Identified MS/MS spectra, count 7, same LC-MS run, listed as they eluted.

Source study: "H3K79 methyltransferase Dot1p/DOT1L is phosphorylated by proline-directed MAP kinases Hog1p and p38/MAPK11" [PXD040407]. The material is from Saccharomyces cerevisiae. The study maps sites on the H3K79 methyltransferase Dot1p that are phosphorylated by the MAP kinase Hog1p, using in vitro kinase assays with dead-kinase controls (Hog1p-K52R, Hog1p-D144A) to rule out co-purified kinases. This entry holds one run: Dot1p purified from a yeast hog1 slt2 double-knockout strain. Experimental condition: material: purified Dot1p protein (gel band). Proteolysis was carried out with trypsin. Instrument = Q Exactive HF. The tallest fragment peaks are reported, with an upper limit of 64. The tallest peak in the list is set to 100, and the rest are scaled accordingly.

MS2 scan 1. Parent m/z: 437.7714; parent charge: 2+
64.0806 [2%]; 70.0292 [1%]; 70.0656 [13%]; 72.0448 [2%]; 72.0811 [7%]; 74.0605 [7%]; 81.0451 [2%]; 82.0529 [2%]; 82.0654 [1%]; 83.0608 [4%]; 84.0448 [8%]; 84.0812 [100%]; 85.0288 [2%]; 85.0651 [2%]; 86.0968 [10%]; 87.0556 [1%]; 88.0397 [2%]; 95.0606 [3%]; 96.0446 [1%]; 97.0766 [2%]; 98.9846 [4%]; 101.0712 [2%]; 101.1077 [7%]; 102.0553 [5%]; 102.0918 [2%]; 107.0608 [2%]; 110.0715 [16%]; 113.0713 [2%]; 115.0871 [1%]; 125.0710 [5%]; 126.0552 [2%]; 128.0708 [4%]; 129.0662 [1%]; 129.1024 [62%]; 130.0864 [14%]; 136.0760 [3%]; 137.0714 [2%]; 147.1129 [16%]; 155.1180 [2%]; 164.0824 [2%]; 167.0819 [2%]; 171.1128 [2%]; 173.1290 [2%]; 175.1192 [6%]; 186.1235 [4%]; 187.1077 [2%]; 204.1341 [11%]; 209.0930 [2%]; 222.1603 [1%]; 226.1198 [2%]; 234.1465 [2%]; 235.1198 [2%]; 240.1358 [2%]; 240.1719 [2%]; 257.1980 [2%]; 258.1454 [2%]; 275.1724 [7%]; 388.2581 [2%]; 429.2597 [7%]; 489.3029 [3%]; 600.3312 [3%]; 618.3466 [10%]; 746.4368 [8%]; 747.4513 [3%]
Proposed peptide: KKETLAGK, very strong
Assignments:
ion	m/z
imm. T	74.06
imm. E-18	84.04
imm. K-17	84.08
imm. L/I	86.10
a1	101.11
imm. E	102.06
y1-18	129.10
y1-17	130.09
y1	147.11
y2-18	186.12
y2-17	187.11
y2	204.13
b2-17	240.17
b2	257.20
y3-17	258.15
y3	275.17
y4	388.26
prec-17(2+)	429.26
y5	489.30
y6-18	600.33
y6	618.35
y7	746.44

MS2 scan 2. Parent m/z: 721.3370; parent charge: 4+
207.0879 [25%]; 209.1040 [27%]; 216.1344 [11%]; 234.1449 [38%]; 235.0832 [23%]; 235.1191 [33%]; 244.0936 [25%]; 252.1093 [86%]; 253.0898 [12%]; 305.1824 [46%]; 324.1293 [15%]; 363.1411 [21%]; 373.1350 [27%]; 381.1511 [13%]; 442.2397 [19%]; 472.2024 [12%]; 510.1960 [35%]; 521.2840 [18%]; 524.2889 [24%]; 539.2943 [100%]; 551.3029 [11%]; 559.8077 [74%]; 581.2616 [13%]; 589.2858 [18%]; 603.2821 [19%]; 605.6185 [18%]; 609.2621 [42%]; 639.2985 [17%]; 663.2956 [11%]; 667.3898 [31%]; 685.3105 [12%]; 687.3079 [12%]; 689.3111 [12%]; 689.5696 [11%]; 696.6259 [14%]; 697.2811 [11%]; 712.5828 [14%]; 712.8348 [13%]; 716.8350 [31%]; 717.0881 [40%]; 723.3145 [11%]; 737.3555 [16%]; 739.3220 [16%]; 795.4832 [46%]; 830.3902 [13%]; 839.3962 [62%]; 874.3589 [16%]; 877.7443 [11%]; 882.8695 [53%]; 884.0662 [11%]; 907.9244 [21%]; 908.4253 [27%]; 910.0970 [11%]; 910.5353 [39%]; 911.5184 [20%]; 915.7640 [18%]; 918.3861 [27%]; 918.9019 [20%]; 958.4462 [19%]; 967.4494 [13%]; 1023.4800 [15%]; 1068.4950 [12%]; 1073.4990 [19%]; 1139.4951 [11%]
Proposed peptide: HNEEVKTETHGEEEDAHDKKPHASK, very strong
Assignments:
ion	m/z
int. AH	209.10
y2-18	216.13
y2	234.14
b2-17	235.08
int. PH	235.12
int. NE	244.09
b2	252.11
y3	305.18
int. HGE	324.13
b3-18	363.14
int. NEE	373.14
b3	381.15
y4	442.24
int. NEEV	472.20
b4	510.20
y5-18	521.28
y9(2+)	524.29
y5	539.29
y10(2+)	559.81
b10(2+)	603.28
y16(3+)	605.62
b5	609.26
y17(3+)	639.30
y6	667.39
b12-18(2+)	687.31
b18(3+)	696.63
prec-18(4+)	716.84
prec-17(4+)	717.09
b6	737.36
b19(3+)	739.32
y7	795.48
y15-18(2+)	830.39
y15(2+)	839.40
b15-17(2+)	874.36
y23(3+)	877.74
b15(2+)	882.87
y16(2+)	907.92
y16(2+) iso1	908.43
y24(3+)	915.76
b16(2+)	918.39
y17(2+)	958.45
b8	967.45
b9	1068.50
y19(2+)	1073.50

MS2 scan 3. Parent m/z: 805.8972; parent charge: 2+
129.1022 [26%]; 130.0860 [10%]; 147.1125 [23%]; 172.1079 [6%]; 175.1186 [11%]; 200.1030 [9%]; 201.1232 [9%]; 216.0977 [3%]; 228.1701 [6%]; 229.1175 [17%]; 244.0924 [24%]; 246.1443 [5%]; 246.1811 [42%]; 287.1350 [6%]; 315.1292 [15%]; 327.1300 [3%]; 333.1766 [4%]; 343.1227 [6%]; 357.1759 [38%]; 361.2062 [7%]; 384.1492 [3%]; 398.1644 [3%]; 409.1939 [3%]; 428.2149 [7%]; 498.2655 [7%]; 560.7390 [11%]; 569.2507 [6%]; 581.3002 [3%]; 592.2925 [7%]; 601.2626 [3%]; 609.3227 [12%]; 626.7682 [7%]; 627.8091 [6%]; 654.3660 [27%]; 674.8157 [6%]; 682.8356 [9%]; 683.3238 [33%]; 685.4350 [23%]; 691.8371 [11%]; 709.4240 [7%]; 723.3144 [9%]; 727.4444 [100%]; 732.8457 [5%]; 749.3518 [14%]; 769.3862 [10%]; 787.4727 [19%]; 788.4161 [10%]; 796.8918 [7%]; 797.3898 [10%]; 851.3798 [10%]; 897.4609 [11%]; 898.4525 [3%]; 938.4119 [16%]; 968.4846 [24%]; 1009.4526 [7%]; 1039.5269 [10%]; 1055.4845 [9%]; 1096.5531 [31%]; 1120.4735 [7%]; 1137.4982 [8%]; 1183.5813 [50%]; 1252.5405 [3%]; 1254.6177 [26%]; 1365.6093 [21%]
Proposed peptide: IDQASGAAQDRHDVK, very strong
Assignments:
ion	m/z
y1-18	129.10
y1-17	130.09
y1	147.11
int. QA-28	172.11
int. QA	200.10
a2	201.12
int. ASG	216.10
y2-18	228.17
b2	229.12
int. DQ	244.09
y2	246.18
int. QAS	287.14
int. DQA	315.13
b3	357.18
y3	361.21
int. DRH	409.19
b4	428.21
y4	498.27
y11(2+)	592.29
y12(2+)	627.81
y5	654.37
y13-18(2+)	682.84
y13(2+)	691.84
b14(2+)	732.85
y14(2+)	749.35
y6	769.39
prec-18(2+)	796.89
prec-17(2+)	797.39
y7	897.46
y8	968.48
y9	1039.53
y10	1096.55
y11	1183.58
y12	1254.62
b13	1365.61

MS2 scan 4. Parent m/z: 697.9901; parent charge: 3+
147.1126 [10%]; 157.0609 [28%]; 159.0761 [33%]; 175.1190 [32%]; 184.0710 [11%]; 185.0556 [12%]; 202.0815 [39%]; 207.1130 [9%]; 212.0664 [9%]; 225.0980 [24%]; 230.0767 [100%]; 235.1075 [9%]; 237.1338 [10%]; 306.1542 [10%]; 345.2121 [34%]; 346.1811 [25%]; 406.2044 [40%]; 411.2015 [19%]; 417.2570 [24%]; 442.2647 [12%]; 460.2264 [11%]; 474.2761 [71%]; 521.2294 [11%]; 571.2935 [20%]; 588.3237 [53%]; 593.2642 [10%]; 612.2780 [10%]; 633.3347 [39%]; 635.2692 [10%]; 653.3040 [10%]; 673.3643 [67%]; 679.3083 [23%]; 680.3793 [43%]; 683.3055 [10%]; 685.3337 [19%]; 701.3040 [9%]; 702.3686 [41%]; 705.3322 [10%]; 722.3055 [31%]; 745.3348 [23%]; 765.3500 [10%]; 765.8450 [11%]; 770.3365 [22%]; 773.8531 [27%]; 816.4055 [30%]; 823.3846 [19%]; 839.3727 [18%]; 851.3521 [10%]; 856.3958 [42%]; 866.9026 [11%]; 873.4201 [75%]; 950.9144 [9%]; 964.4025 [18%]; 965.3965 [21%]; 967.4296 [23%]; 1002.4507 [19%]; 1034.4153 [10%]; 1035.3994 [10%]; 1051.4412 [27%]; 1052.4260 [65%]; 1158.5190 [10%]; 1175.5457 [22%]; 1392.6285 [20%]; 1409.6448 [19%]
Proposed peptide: ASNSSVHSFSSQGNNNGGGRK, very strong
Assignments:
ion	m/z
y1	147.11
b2	159.08
int. SN-18	184.07
int. SN	202.08
int. SF-28	207.11
int. HS	225.10
int. SF	235.11
int. VH	237.13
y4	417.26
y5	474.28
y6-17	571.29
y6	588.32
y13-17(2+)	653.30
b7	683.31
y7-17	685.33
y7	702.37
y14(2+)	705.33
y15-17(2+)	765.35
y15-17(2+) iso1	765.85
b8	770.34
y15(2+)	773.85
y8	816.41
y16(2+)	823.38
y9-17	856.40
y17(2+)	866.90
y9	873.42
y19(2+)	967.43
y20-17(2+)	1002.45
y12-17	1158.52
y12	1175.55
y14-17	1392.63
y14	1409.64

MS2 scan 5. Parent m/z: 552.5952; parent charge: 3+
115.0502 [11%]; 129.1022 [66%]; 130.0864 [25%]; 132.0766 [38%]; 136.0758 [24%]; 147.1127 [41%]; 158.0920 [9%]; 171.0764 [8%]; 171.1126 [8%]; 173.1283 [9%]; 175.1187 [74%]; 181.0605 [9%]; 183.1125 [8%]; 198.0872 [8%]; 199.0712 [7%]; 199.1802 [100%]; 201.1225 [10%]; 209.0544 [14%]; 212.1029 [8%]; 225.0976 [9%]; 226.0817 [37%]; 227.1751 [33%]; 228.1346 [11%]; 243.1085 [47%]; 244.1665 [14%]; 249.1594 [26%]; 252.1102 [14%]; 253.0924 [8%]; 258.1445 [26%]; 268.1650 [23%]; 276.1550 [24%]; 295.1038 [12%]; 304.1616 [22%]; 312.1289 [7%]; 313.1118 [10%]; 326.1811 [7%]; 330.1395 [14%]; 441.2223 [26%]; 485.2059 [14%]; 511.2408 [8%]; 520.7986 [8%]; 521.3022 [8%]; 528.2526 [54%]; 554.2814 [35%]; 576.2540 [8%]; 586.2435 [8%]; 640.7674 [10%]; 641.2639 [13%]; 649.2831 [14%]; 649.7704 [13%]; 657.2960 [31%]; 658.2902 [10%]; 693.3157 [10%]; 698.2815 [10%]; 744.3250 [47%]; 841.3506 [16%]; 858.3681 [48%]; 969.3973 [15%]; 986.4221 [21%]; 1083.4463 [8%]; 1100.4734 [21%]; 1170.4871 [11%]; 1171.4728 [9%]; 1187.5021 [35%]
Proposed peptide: ILNQSNQNSESHER, very strong
Assignments:
ion	m/z
y1-17	158.09
y1	175.12
a2	199.18
int. SH	225.10
b2	227.18
int. LN	228.13
int. NQ	243.11
y2	304.16
int. NQS-18	312.13
int. NQS	330.14
y3	441.22
y8-17(2+)	485.21
y4	528.25
y11-18(2+)	649.28
y11-17(2+)	649.77
y5	657.30
y11(2+)	658.29
y6	744.33
y7-17	841.35
y7	858.37
y8-17	969.40
y8	986.42
y9-17	1083.45
y9	1100.47
y10-17	1170.49
y10	1187.50

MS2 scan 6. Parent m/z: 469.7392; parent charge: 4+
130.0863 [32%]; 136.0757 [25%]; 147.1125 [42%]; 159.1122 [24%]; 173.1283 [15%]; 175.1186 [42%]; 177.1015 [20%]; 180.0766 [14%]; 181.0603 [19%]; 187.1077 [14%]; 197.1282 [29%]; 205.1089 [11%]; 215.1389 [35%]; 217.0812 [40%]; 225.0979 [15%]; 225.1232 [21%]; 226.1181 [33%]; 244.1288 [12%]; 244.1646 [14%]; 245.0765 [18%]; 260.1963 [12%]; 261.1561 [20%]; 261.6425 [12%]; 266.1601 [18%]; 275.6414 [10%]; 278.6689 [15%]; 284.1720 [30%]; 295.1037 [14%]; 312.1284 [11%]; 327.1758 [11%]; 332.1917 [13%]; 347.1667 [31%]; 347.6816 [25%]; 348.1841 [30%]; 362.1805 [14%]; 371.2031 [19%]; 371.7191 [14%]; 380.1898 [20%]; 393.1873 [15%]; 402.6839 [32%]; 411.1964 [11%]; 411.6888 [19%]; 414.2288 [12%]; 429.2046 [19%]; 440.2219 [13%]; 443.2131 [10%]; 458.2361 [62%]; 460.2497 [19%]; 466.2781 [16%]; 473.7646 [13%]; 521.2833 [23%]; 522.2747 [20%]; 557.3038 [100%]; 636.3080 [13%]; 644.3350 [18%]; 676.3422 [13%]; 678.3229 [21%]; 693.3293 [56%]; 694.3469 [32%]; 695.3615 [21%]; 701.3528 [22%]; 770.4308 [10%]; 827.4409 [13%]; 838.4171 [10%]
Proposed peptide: RKNNASVGFSNGSVSSHK, very strong
Assignments:
ion	m/z
y1-17	130.09
y1	147.11
y3-18(2+)	177.10
int. SVG-18	226.12
int. SVG	244.13
y2-18	266.16
y2	284.17
int. SSH	312.13
b6-18(2+)	327.18
y3	371.20
int. VSSH	411.20
b8(2+)	414.23
y4-18	440.22
y9-17(2+)	443.21
y4	458.24
b10-18(2+)	522.27
y5	557.30
y6	644.34
y7	701.35
b7	770.43
b8	827.44

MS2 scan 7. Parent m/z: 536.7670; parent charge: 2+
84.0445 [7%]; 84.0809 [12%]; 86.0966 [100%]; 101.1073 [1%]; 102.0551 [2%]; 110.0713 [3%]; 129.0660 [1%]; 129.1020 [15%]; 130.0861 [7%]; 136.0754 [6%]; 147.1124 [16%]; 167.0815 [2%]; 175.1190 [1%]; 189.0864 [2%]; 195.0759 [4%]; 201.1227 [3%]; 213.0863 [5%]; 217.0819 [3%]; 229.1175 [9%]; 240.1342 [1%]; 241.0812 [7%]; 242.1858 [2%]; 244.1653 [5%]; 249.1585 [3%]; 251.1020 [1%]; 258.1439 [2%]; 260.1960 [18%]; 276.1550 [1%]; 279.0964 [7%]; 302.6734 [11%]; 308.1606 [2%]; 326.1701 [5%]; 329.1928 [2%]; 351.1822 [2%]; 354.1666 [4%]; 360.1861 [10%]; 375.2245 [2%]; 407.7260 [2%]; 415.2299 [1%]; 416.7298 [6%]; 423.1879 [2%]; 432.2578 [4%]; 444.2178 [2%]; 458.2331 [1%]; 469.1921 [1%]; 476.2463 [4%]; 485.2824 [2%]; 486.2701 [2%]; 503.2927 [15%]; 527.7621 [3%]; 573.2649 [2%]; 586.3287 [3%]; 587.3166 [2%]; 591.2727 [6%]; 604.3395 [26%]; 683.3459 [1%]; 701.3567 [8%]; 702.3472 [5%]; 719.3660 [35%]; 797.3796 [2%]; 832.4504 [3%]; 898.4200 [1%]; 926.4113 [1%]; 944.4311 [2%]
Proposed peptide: [Gln->pyro-Glu]-QEIDTAREK, very strong
Assignments:
ion	m/z
a1	84.04
imm. K-17	84.08
imm. L/I	86.10
imm. K	101.11
imm. E	102.06
y1-18	129.10
y1-17	130.09
y1	147.11
int. DT-28	189.09
int. ID-28	201.12
a2	213.09
int. DT	217.08
int. ID	229.12
b2	241.08
y2-18	258.14
y2	276.16
y5(2+)	302.67
a3	326.17
int. TAR	329.19
y6-18(2+)	351.18
b3	354.17
y6(2+)	360.19
y7-18(2+)	407.73
y3-17	415.23
y7(2+)	416.73
y3	432.26
int. DTAR	444.22
int. TARE	458.23
b4	469.19
y4-18	485.28
y4-17	486.27
y4	503.29
prec-18(2+)	527.76
y5-18	586.33
y5-17	587.32
y5	604.34
y6-18	701.36
y6	719.37
b7	797.38
y7	832.45
a8	898.42
b8	926.41